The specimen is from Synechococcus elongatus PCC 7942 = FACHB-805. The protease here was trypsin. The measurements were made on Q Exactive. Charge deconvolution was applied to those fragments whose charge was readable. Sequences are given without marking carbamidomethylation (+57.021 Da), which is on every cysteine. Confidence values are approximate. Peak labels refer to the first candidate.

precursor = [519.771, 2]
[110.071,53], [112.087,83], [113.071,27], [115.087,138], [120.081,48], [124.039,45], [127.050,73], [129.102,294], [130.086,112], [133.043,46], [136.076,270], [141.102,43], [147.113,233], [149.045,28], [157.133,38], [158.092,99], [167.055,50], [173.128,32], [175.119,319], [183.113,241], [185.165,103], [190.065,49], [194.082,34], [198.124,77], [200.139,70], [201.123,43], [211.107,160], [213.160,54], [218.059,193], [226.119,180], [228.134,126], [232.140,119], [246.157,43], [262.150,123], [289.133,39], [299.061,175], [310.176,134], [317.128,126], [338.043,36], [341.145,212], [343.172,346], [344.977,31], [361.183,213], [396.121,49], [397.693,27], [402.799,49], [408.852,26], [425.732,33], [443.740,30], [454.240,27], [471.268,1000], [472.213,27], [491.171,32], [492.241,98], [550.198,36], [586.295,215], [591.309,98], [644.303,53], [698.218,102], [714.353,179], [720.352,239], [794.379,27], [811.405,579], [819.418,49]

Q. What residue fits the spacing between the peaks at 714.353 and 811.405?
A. Between the peaks lies a gap of 97.052, matching proline (P), for which the residue mass is 97.053.

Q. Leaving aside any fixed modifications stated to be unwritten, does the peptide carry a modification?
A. None.

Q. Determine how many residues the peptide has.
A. Residues: 9.

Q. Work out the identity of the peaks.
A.
m/z 112.087: Imm-R-NH3
m/z 158.092: y1-NH3
m/z 175.119: y1
m/z 200.139: a2
m/z 211.107: b2-NH3
m/z 228.134: b2
m/z 246.157: y2
m/z 341.145: int. PQD
m/z 397.693: y7-NH3++
m/z 454.240: y4-NH3
m/z 471.268: y4
m/z 586.295: y5
m/z 714.353: y6
m/z 794.379: y7-NH3
m/z 811.405: y7

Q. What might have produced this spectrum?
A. LNPQDPQAR
Estimated confidence: 0.99

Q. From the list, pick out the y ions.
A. y1, y2, y4, y5, y6 and y7.

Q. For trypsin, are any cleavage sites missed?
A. None.